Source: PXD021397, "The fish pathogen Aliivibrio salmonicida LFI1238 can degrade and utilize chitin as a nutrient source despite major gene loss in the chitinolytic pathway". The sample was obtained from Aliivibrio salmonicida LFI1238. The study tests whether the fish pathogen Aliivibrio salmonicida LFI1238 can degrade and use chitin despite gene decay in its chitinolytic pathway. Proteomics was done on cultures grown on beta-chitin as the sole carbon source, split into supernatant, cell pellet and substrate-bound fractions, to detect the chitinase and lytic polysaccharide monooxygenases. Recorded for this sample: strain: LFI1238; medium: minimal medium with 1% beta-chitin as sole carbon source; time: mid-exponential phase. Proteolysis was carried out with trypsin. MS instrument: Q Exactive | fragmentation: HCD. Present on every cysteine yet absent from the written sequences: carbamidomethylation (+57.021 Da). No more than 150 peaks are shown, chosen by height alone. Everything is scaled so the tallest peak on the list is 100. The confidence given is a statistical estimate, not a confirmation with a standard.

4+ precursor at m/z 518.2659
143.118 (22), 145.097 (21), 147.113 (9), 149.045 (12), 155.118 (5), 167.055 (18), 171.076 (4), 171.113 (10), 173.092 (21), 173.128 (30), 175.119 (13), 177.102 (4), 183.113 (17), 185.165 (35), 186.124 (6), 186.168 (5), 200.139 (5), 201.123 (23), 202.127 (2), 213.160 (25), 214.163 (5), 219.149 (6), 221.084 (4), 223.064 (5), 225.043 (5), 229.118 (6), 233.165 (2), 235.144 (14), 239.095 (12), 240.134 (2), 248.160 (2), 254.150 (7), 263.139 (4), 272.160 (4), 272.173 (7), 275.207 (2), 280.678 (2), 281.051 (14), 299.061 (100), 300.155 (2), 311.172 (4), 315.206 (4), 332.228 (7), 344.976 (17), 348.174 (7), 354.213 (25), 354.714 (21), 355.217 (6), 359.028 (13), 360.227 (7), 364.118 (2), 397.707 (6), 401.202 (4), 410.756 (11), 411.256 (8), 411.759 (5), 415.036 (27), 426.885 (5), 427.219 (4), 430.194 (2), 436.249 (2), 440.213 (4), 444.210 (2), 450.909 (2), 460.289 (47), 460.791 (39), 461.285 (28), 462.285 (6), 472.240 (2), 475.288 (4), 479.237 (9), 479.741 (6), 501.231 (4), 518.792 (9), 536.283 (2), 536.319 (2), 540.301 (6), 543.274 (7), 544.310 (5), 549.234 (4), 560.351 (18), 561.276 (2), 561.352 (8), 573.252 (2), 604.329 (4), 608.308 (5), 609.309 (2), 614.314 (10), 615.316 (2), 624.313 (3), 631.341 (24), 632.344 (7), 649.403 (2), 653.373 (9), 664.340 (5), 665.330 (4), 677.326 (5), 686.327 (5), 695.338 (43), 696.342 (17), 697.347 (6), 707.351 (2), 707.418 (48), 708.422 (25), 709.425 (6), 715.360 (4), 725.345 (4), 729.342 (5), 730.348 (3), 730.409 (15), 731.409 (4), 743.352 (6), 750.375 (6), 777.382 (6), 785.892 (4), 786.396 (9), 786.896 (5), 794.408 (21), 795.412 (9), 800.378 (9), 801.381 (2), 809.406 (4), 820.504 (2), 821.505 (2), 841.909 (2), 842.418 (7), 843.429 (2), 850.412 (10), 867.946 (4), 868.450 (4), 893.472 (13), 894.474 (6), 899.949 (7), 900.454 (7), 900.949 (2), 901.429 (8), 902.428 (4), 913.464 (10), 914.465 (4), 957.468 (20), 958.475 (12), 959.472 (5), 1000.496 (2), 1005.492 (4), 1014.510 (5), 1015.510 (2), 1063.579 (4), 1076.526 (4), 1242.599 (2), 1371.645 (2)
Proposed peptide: VTAVEAKEDGIYVSM[Oxidation]EGKK, probability 99%
Elemental formula: C89H148N22O32S; Backbone bonds with an ion: 16 of 18; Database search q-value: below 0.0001; Organism: Aliivibrio salmonicida
Peak assignments:
147.113 y1
275.207 y2
332.228 y3
608.308 y5
695.338 y6
348.174 y6²⁺
794.408 y7
397.707 y7²⁺
957.468 y8
479.237 y8²⁺
1242.599 y11
1371.645 y12
686.327 y12²⁺
750.375 y13²⁺
785.892 y14²⁺
850.412 y15²⁺
899.949 y16²⁺
201.123 b2
272.160 b3
472.240 b9²⁺
1000.496 b10
315.206 y3-NH3
544.310 y5-CH4SO
631.341 y6-CH4SO
677.326 y6-H2O
730.409 y7-CH4SO
777.382 y7-NH3
893.472 y8-CH4SO
1063.579 y10-CH4SO
867.946 y16-CH4SO²⁺
183.113 b2-H2O
254.150 b3-H2O
173.128 a2
300.155 int(AVE)
364.118 int(SM[Oxidation]E)
401.202 int(TAVE)
430.194 int(KEDG)
444.210 int(AKED)
202.127 b2 13C
479.741 y8²⁺ 13C
609.309 y5 13C
632.344 y6-CH4SO 13C
696.342 y6 13C
697.347 y6 13C2
731.409 y7-CH4SO 13C
795.412 y7 13C
868.450 y16-CH4SO²⁺ 13C
894.474 y8-CH4SO 13C
900.454 y16²⁺ 13C
900.949 y16²⁺ 13C2
958.475 y8 13C
959.472 y8 13C2